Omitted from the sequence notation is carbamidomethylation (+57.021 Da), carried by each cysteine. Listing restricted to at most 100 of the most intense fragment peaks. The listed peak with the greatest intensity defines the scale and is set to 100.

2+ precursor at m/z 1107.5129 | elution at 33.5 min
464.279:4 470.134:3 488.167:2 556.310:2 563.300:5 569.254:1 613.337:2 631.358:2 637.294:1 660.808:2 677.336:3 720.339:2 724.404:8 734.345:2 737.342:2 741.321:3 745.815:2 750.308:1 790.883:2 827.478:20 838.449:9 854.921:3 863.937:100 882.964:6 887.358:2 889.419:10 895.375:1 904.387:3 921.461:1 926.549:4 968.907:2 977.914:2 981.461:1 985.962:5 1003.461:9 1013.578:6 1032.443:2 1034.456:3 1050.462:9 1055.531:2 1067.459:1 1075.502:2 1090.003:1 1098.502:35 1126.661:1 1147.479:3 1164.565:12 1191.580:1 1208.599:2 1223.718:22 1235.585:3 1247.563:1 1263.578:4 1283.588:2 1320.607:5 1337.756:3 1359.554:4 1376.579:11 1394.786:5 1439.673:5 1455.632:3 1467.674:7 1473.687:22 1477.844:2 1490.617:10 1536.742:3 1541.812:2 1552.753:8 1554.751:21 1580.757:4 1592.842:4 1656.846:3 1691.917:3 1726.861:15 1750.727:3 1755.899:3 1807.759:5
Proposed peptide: QDEDPRPPDNPDNPYGFLK, probability 99%
Mods: none | Chemical formula: C97H140N26O34 | Precursor error: +3.9 ppm | Share of listed intensity explained: 59% | Bonds covered: 11 of 18 | Stretches of unproven order: Q1-D2, P5-R6, P7-D9, N10-D12, P14-Y15
What each peak is:
y4 464.279
b4 488.167
int. PRPPD 563.300
int. PRPPDN 677.336
y6 724.404
y13(2+) 737.342
b6 741.321
b13(2+) 745.815
y7 838.449
y15-H2O(2+) 854.921
y15(2+) 863.937
b16-H2O(2+) 895.375
b16(2+) 904.387
y16(2+) 921.461
b17-H2O(2+) 968.907
b17(2+) 977.914
y17(2+) 985.962
b9-H2O 1032.443
b18(2+) 1034.456
b9 1050.462
p-H2O(2+) 1098.502
b10-NH3 1147.479
y10 1164.565
b12-NH3 1359.554
b12 1376.579
y13 1473.687
b13 1490.617
y15 1726.861
b15 1750.727
b16 1807.759

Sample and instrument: The specimen is from Arabidopsis thaliana. The proteins were cleaved with trypsin. The spectra were recorded on Q Exactive.